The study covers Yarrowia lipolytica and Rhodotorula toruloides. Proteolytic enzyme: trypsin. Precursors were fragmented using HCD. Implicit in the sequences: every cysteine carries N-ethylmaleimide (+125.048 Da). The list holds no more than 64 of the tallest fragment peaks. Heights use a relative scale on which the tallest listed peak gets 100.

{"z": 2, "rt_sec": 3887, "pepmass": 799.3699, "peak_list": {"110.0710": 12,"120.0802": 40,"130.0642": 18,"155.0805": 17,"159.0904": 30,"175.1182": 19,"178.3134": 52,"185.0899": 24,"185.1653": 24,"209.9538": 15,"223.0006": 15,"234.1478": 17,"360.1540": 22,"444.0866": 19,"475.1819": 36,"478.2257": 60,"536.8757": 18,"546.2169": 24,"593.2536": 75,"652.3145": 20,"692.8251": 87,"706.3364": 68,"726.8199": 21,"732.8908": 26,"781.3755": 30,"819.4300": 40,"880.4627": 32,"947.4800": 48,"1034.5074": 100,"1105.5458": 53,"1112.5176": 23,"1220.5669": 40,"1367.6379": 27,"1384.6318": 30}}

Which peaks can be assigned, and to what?
imm. F at 120.0802, y1 at 175.1182, b3-H2O at 360.1540, b4-H2O at 475.1819, y4 at 478.2257, b5-H2O at 546.2169, y5 at 593.2536, y6 at 706.3364, y7 at 819.4300, y8 at 947.4800, y9 at 1034.5074, y10 at 1105.5458, y11 at 1220.5669, y12 at 1367.6379

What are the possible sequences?
* ETFDASQLLDSSER, probability 0.99